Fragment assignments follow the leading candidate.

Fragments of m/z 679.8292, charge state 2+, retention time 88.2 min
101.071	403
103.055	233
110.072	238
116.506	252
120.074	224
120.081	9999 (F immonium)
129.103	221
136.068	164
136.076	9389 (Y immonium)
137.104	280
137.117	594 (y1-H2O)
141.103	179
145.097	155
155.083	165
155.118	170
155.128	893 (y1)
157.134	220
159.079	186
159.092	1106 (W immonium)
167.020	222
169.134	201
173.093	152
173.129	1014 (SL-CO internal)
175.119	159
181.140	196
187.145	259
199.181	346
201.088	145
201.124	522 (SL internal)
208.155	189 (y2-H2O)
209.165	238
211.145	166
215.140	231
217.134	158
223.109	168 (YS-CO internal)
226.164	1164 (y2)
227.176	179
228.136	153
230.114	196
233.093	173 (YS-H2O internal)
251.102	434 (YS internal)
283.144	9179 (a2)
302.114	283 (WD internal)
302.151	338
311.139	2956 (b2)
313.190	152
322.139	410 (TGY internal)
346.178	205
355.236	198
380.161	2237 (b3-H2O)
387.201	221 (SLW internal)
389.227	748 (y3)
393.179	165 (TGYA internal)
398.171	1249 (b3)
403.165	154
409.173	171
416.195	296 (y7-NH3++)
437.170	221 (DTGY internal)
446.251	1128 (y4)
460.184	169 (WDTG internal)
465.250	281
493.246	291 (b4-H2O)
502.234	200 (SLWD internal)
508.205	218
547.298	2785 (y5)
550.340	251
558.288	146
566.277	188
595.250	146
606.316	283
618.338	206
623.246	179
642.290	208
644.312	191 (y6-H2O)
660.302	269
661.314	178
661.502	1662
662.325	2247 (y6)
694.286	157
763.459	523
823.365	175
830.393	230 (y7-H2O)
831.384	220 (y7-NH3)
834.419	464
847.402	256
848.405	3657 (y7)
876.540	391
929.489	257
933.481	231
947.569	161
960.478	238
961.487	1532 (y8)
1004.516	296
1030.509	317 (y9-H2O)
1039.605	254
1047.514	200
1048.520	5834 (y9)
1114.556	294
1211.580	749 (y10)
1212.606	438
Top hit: FYSLWDTGYAK(+8.01)
Assignment confidence: 99%
PTMs: a heavy SILAC label on K11; Formula: C60[13C]6H87N11[15N]2O18; Theoretical neutral mass: 1357.6434 Da; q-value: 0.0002; Protein: Dolichyl-diphosphooligosaccharide--protein glycosyltransferase subunit STT3B (STT3B, Q8TCJ2); Stretches of unproven order: none

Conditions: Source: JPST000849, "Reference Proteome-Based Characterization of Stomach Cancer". Taxon: Homo sapiens. Peptides were produced with trypsin as the protease. Fragmentation by HCD; spectra measured on Q Exactive.